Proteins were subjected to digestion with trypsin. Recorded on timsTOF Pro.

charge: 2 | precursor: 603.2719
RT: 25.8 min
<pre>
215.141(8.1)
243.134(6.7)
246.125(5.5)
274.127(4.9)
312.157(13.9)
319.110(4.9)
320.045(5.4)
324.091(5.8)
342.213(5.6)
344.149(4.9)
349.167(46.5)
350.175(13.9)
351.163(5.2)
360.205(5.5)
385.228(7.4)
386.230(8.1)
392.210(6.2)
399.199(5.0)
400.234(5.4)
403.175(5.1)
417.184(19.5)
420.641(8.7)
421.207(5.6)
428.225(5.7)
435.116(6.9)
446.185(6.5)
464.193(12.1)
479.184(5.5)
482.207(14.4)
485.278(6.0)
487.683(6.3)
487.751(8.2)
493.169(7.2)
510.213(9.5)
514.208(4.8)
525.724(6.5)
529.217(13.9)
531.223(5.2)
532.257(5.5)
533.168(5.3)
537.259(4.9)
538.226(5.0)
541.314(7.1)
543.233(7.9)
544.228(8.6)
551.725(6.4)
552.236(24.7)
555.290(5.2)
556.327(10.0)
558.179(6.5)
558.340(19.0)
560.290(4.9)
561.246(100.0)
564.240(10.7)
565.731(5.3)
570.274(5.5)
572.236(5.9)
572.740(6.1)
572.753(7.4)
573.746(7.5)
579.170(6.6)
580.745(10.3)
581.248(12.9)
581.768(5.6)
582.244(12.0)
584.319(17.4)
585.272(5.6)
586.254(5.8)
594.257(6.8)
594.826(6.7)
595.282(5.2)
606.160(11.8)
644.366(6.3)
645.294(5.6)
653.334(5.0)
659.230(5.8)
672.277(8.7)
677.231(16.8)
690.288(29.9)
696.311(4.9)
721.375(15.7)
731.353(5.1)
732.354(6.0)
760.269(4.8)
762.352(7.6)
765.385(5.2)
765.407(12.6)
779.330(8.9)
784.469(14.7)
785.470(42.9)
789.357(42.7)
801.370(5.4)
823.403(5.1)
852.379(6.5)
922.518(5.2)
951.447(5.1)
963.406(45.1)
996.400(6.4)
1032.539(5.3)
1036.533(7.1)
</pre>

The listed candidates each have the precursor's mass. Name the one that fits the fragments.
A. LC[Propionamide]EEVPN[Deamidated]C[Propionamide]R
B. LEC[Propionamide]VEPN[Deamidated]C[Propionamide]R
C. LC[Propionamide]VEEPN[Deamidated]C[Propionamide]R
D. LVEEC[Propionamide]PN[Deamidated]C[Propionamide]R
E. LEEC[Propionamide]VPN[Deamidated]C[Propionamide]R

Option B. Tally of matched b and y ions: 6 for A, 10 for B, 5 for C, 4 for D and 7 for E.

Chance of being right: 0.99
Peak identities:
349.17 → y2
464.19 → y3
561.25 → y4
690.29 → y5
789.36 → y6
963.41 → y7
482.21 → y7(2+)
243.13 → b2
417.18 → b3
645.29 → b5
446.19 → y3-H2O
543.23 → y4-H2O
672.28 → y5-H2O
215.14 → a2